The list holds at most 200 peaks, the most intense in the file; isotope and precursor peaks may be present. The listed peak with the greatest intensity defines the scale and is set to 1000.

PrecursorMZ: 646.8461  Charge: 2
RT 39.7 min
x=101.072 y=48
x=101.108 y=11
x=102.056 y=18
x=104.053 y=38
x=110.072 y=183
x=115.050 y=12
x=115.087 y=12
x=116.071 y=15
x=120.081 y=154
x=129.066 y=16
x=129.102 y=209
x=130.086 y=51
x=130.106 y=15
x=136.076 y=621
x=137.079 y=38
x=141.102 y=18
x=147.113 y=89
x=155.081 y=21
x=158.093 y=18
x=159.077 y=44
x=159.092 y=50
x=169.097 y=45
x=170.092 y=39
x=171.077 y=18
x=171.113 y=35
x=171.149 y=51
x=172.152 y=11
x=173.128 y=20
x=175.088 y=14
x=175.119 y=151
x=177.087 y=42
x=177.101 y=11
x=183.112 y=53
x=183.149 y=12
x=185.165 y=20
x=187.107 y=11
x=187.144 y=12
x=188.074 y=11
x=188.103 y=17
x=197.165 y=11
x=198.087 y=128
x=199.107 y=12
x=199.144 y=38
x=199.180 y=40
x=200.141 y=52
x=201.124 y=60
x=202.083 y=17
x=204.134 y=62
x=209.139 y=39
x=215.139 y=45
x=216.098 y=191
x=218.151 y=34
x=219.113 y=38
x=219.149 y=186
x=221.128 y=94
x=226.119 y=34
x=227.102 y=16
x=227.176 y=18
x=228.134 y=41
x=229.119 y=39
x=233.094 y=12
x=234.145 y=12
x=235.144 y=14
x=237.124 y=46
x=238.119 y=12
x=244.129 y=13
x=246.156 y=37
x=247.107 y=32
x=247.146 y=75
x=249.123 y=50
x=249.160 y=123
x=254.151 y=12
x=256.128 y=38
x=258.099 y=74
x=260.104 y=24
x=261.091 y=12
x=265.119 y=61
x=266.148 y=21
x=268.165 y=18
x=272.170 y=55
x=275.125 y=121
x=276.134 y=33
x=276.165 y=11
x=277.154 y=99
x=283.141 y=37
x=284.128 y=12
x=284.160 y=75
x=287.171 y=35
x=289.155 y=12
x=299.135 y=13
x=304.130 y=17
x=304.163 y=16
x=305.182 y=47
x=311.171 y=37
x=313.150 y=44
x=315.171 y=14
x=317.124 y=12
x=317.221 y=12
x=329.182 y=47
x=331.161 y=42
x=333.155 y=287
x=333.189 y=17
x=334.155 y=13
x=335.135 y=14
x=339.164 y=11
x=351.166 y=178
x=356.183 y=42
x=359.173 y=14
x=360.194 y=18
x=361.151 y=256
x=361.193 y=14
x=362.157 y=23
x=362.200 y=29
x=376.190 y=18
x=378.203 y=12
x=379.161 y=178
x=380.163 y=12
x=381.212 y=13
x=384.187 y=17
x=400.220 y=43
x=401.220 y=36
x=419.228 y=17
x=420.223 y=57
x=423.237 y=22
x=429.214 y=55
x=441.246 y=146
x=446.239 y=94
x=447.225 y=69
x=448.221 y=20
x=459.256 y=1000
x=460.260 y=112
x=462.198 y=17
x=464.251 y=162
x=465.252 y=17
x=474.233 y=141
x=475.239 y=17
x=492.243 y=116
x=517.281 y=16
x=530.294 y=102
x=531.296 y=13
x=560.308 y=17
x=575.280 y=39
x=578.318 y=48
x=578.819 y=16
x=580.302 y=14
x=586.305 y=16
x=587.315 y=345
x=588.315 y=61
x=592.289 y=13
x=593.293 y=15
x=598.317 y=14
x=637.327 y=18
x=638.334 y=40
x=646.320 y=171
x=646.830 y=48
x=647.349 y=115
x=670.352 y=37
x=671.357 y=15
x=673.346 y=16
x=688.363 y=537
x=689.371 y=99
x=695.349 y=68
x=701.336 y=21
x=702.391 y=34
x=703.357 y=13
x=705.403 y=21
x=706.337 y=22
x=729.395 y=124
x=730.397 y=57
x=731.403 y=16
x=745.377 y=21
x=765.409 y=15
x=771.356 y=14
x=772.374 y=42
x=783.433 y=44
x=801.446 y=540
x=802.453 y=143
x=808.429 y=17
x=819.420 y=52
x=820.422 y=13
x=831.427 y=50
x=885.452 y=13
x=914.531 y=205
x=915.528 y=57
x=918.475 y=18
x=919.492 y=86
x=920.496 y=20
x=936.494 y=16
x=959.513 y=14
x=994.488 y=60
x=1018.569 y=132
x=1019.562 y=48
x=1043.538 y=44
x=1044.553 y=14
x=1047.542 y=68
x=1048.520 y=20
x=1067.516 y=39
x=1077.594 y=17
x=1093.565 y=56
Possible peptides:
#1 GGTYIITGAPGTGK (prob. 99%)
Modified residues: none | Formula: C57H93N15O19 | Theoretical neutral mass: 1291.6772 Da | Mass error: +0.3 ppm | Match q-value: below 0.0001 | Taxon: Myxococcus xanthus | Precursor neutral mass: 1291.678 Da | Residues whose order the peaks leave open: none
Interpreted peaks: 459.256 y5, 136.076 imm Y, 801.446 y9, 688.363 y8, 587.315 y7, 361.151 b4-H2O, 129.102 y1-H2O, 914.531 y10, 216.098 b3, 379.161 b4, 351.166 a4, 464.251 a5, 441.246 y5-H2O, 802.453 y9 13C, 474.233 b5-H2O, 198.087 b3-H2O, 249.160 internal YI-CO, 492.243 b5, 460.260 y5 13C, 530.294 y6, 689.371 y8 13C, 277.154 internal YI, 147.113 y1, 204.134 y2, 265.119 internal TY, 588.315 y7 13C, 915.528 y10 13C, 130.086 y1-NH3, 101.072 internal GA-CO, 305.182 y3, 237.124 internal TY-CO, 215.139 internal IT, 169.097 internal AP, 783.433 y9-H2O, 159.077 internal GT, 313.150 internal PGTG, 199.180 internal II-CO, 638.334 precursor-NH3++, 137.079 imm Y 13C, 256.128 internal PGT, 670.352 y8-H2O, 283.141 internal GAPG, 287.171 y3-H2O, 226.119 internal GAP, 247.107 internal TY-H2O, 362.200 y4, 362.157 b4-H2O 13C, 155.081 internal PG, 227.176 internal II, 360.194 internal TYI-H2O, 141.102 internal AP-CO, 188.103 a3, 475.239 b5-H2O 13C, 465.252 a5 13C, 1077.594 y11, 129.066 internal GA, 671.357 y8-H2O 13C, 130.106 y1-H2O 13C, 531.296 y6 13C, 378.203 internal TYI, 380.163 b4 13C, 187.144 internal IT-CO, 115.050 b2, 238.119 internal PGT-H2O, 101.108 imm K, 187.107 y2-NH3
Looks chimeric with: QVMQIYAATNR (2+, m/z 647.83): 175.119 y1, 228.134 b2, 359.173 b3, 695.349 y6, 808.429 y7, 936.494 y8

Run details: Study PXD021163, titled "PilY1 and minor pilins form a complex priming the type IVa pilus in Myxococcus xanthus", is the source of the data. The material is from Myxococcus xanthus DK 1622. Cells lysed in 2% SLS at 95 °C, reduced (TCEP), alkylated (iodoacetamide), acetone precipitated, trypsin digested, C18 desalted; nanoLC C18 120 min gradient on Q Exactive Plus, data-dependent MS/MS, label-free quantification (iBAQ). Sample conditions: strain: DK1622 derivative. The protease used was trypsin.